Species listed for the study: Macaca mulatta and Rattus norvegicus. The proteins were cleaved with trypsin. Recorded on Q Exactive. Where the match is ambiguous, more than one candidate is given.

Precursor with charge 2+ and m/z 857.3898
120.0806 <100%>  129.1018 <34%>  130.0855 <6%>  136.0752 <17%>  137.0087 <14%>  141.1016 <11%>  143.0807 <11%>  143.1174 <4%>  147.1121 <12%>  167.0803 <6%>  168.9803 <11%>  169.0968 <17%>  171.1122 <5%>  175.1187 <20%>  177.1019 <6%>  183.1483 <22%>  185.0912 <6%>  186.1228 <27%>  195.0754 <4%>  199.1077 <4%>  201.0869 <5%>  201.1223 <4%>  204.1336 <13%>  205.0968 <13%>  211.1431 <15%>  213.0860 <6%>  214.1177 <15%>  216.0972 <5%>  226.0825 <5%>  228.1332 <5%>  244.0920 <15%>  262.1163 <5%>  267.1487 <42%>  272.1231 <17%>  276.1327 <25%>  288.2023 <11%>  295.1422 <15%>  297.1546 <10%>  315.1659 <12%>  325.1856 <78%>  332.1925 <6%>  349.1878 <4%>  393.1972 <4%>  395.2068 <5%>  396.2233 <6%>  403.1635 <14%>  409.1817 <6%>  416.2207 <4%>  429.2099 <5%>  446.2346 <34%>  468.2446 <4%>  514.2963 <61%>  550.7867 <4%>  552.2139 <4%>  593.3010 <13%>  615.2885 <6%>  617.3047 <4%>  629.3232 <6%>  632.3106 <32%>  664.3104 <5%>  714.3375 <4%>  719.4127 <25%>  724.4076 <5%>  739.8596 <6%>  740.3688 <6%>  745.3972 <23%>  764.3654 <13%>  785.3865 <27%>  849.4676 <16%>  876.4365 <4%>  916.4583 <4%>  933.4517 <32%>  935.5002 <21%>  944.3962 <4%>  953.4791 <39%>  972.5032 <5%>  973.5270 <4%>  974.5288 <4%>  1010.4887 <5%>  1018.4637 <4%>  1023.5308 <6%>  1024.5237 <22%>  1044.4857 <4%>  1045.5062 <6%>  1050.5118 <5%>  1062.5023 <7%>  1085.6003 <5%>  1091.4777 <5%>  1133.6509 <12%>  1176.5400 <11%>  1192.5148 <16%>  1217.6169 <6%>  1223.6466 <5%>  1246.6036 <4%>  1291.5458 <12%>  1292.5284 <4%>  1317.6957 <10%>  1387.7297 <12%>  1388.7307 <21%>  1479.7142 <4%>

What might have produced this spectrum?
  FFNENEGMLWNQGK [confident, 99%]

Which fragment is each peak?
* 147.1121 = y1
* 204.1336 = y2
* 332.1925 = y3
* 446.2346 = y4
* 632.3106 = y5
* 745.3972 = y6
* 876.4365 = y7
* 933.4517 = y8
* 1062.5023 = y9
* 1176.5400 = y10
* 295.1422 = b2
* 409.1817 = b3
* 129.1018 = y1-H2O
* 130.0855 = y1-NH3
* 186.1228 = y2-H2O
* 315.1659 = y3-NH3
* 429.2099 = y4-NH3
* 615.2885 = y5-NH3
* 1044.4857 = y9-H2O
* 267.1487 = a2
* 120.0806 = imm. F

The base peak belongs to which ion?
m/z 120.0806 represents imm. F, namely the immonium ion of phenylalanine.

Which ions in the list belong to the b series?
b2 and b3.

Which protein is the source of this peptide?
Transcription elongation factor A like 2 (TCEAL2, F6ZWZ0, Macaca mulatta), residues 127 to 140; the same sequence is also encoded elsewhere (other genes: 1).

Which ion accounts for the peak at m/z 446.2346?
mz=446.2346; ion=y4; description=the last 4 residues (NQGK), charge 1+